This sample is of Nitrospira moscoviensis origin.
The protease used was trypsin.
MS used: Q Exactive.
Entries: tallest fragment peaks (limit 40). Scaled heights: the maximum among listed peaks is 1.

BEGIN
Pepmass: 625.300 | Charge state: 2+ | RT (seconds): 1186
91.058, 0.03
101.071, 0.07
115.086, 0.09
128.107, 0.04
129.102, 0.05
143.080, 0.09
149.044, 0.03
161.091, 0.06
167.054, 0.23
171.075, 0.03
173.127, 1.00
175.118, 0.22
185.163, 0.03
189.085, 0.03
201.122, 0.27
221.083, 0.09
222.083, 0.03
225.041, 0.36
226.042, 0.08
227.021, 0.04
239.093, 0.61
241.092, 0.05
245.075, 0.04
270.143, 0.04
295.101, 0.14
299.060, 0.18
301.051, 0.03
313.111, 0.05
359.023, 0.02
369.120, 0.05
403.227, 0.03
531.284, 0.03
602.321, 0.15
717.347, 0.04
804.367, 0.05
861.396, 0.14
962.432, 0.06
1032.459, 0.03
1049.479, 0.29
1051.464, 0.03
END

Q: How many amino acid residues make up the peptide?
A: Residue count: 12.

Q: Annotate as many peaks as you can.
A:
* 173.127 = a2
* 1049.479 = y10
* 201.122 = b2
* 175.118 = y1
* 602.321 = y5
* 861.396 = y8
* 101.071 = Q immonium
* 161.091 = int ST-CO
* 270.143 = b3-H2O
* 717.347 = y6
* 403.227 = y3
* 1032.459 = y10-NH3
* 531.284 = y4
* 189.085 = int ST
* 171.075 = int ST-H2O

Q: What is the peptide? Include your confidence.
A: TVSTGSDAQLDR (prob. 99%)

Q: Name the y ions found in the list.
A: y1, y3, y4, y5, y6, y8 and y10.

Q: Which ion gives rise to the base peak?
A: Peak at m/z 173.127, assigned a2: the first 2 residues (TV), charge 1+, minus CO.

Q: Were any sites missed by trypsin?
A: No missed sites.

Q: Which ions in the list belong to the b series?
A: b2.